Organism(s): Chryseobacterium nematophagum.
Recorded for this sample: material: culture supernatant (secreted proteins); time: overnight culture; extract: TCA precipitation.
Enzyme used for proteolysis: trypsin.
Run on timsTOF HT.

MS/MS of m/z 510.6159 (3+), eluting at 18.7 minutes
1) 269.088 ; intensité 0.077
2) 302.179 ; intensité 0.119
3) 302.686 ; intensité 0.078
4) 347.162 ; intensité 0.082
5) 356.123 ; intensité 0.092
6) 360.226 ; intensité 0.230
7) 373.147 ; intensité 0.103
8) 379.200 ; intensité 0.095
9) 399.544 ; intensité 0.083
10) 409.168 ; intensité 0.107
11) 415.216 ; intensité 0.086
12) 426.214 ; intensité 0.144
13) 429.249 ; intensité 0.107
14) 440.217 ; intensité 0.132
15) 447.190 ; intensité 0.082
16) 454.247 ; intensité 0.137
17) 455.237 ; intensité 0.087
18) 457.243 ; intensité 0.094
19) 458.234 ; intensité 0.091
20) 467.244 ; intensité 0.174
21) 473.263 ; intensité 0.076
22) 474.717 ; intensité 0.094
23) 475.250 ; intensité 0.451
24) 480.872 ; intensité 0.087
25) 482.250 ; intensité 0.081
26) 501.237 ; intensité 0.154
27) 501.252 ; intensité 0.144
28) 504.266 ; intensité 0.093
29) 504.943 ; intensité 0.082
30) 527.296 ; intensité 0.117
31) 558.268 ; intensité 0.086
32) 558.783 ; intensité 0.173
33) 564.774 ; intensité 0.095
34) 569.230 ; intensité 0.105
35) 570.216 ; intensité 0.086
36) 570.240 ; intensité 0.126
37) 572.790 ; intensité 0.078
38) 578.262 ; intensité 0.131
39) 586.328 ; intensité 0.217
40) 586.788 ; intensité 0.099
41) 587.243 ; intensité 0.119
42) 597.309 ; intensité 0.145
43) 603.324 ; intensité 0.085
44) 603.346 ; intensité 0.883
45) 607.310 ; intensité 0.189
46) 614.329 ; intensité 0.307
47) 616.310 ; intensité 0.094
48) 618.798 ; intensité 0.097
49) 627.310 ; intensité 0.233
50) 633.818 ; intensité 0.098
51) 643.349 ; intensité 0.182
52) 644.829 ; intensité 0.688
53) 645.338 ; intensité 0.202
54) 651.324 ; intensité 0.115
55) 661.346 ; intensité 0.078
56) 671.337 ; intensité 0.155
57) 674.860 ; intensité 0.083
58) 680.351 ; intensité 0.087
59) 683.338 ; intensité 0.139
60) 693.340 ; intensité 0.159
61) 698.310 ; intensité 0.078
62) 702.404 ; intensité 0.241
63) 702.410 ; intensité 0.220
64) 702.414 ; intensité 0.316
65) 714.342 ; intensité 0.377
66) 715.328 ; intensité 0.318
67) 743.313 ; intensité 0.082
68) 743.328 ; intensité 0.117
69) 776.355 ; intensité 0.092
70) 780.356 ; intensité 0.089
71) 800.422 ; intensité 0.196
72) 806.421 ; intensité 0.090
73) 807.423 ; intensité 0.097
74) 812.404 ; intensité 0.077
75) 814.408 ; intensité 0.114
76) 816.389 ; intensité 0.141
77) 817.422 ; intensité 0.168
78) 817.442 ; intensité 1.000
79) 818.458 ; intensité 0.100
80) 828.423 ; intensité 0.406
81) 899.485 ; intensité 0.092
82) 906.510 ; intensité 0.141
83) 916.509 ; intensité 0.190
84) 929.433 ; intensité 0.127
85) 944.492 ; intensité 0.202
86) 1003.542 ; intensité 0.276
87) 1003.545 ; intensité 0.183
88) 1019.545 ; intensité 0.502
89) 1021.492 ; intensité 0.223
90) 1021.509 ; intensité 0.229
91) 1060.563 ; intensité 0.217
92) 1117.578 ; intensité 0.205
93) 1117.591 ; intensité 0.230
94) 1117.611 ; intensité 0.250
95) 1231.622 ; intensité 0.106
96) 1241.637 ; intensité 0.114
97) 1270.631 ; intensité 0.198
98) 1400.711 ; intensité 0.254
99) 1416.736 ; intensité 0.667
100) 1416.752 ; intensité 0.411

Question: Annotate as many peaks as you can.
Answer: 360.226 y3 +NVK; 475.250 y4 +D; 603.346 y5 +K; 302.179 y5 2+; 702.414 y6 +V; 817.442 y7 +D; 916.509 y8 +V; 1003.542 y9 +S; 1060.563 y10 +G; 1117.578 y11 +G; 1231.622 y12 +N; 616.310 y12 2+; 644.829 y13 2+ +G; 1416.752 y14 +K; 527.296 b6; 614.329 b7 +S; 828.423 b9 +VD; 457.243 y4-H2O; 458.234 y4-NH3; 586.328 y5-NH3; 800.422 y7-NH3; 899.485 y8-NH3; 607.310 y12-H2O 2+; 1270.631 y13-H2O; 597.309 b7-NH3; 455.237 b10-H2O 2+; 633.818 b13-H2O 2+; 504.943 parent-NH3 3+

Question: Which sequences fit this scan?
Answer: LKGNGGSVDVKDNVK [99%]

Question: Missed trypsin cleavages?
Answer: 2 skipped, after K2 and K11.

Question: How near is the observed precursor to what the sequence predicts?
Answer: Error +3.2 ppm vs. calculated m/z 510.6142.